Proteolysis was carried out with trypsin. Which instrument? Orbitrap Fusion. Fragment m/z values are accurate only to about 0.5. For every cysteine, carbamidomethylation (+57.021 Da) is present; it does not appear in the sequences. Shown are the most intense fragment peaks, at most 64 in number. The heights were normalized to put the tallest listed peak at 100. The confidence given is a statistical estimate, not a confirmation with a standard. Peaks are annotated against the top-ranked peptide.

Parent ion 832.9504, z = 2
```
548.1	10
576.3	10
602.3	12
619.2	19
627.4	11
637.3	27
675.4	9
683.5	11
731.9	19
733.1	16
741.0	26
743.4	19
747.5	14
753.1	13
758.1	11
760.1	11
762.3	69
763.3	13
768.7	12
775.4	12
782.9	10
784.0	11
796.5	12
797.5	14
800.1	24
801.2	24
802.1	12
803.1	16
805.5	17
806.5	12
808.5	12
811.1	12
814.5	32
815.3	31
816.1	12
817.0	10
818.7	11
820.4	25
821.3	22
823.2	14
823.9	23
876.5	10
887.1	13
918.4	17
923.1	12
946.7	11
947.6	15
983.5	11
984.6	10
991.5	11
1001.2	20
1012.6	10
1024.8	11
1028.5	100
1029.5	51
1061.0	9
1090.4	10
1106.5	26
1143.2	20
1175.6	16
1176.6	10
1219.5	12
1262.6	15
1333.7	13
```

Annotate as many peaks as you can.
619.2  b6-H2O
637.3  b6
741.0  y14²⁺
747.5  y7
797.5  y15²⁺
823.9  precursor-H2O²⁺
918.4  b9
1028.5  y10
1029.5  y10 isotope
1175.6  y11
1176.6  y11 isotope
1219.5  b12
1262.6  y12
1333.7  y13

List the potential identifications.
ALFASM[Oxidation]PAIETAVLSK
Assignment confidence: confident
Other possibilities: none

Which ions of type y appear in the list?
y7, y10, y11, y12, y13, y14 and y15.

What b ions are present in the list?
b6, b9 and b12.

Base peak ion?
At m/z 1028.5 the ion is y10, which denotes the last 10 residues (PAIETAVLSK), charge 1+.

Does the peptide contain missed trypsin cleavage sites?
The peptide contains none.